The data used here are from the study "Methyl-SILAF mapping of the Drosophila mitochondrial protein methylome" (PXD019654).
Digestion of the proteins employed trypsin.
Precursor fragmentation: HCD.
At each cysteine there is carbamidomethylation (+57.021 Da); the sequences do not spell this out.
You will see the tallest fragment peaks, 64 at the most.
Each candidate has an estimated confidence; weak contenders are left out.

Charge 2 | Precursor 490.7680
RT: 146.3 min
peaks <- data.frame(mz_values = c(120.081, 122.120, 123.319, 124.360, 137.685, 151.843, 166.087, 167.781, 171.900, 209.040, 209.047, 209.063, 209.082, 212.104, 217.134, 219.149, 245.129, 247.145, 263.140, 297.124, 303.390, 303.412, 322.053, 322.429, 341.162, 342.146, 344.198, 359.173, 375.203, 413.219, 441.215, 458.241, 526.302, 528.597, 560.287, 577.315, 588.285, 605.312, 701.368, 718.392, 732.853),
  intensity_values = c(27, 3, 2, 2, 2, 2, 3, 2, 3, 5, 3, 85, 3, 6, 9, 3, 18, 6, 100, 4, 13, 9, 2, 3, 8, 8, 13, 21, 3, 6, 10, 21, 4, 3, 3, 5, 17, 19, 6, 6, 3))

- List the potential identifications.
  1) NPFVFLPF (confidence 99%)

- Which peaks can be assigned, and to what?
  263.14 (y2), 120.08 (imm(F)), 359.17 (b3), 458.24 (b4), 605.31 (b5), 245.13 (y2-H2O), 588.29 (b5-NH3), 344.20 (PFV internal), 441.22 (b4-NH3), 341.16 (b3-H2O), 342.15 (b3-NH3), 247.15 (FV internal), 212.10 (b2), 718.39 (b6), 701.37 (b6-NH3), 577.32 (a5), 219.15 (FV-CO internal), 166.09 (y1)

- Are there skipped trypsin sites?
  No missed sites.

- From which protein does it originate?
  Probable cytochrome P450 12a5, mitochondrial (Cyp12a5, Q9VE01), residues 468 to 475; the same sequence is also encoded elsewhere (other genes: 1).